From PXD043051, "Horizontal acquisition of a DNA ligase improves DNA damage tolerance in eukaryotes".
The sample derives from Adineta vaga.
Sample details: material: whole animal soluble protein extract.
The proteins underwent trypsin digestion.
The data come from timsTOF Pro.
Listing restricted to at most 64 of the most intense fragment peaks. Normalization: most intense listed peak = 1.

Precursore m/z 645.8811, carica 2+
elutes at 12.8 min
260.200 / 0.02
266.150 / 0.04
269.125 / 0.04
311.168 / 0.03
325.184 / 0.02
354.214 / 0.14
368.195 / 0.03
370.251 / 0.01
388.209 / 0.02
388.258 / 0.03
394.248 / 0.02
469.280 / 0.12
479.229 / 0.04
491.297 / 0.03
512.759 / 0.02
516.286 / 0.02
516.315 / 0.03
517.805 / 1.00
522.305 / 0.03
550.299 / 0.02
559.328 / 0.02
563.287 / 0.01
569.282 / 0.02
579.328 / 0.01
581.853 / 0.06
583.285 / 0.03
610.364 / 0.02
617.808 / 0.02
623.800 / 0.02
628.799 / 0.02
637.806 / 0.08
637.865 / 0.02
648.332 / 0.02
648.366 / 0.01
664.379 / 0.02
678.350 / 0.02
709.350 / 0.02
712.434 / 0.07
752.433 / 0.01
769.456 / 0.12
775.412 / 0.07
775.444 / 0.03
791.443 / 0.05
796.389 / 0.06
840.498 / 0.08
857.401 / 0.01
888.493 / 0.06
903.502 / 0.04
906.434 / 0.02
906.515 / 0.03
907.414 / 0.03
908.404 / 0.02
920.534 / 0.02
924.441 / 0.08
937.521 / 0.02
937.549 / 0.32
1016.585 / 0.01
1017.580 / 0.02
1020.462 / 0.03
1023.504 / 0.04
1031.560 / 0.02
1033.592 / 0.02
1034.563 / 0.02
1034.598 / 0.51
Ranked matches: {"AGKPPAGPVQQIK": "99%"}
Formula: C58H99N17O16; Intensity explained: 71%; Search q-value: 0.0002; Order not shown by the fragments: P8-V9, I12-K13
Peak identities: y10^2 (517.805), y10 (1034.598), y9 (937.549), b4 (354.214), y9^2 (469.280), y7 (769.456), y8 (840.498), y6 (712.434), y11^2 (581.853), b10 (903.502), internal PPA (266.150), y3 (388.258), b6 (522.305), y4 (516.315), b9 (775.444), internal KPPA (394.248), internal PAGPVQ (550.299), b11^2 (516.286), y10-NH3 (1017.580), b11 (1031.560), y9-NH3 (920.534), y2 (260.200), y12^2 (610.364), y7-NH3 (752.433), b7 (579.328)
Likely also present: GPNVQSFDGDKK (2+, m/z 646.32): b3 (269.125), b4 (368.195), b6 (583.285), y6 (709.350), y7 (796.389), y8 (924.441)